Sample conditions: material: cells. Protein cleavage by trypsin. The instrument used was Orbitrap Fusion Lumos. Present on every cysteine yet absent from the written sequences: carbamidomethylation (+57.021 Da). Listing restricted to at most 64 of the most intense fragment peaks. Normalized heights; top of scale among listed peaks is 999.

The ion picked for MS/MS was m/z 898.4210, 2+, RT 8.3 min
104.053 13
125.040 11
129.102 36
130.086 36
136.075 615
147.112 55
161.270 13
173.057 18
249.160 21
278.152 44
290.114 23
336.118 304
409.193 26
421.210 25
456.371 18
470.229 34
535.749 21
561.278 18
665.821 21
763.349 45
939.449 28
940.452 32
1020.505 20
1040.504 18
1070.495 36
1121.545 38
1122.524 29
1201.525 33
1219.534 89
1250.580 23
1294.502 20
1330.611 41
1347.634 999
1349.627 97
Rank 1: GDYLPETTRPQEMMK [99%]
PTMs: none
Monoisotopic mass: 1794.8281 Da
Bond coverage: 10 of 14
Neutral mass: 1794.827 Da
Residues the ladder does not order: G1-D2, T8-R9, P10-E12
Peaks accounted for:
* 147.112 = y1
* 278.152 = y2
* 409.193 = y3
* 763.349 = y6
* 1020.505 = y8
* 1121.545 = y9
* 561.278 = y9++
* 1250.580 = y10
* 1347.634 = y11
* 173.057 = b2
* 336.118 = b3
* 129.102 = y1-H2O
* 130.086 = y1-NH3
* 1330.611 = y11-NH3
* 665.821 = y11-NH3++
* 104.053 = imm. M
* 136.075 = imm. Y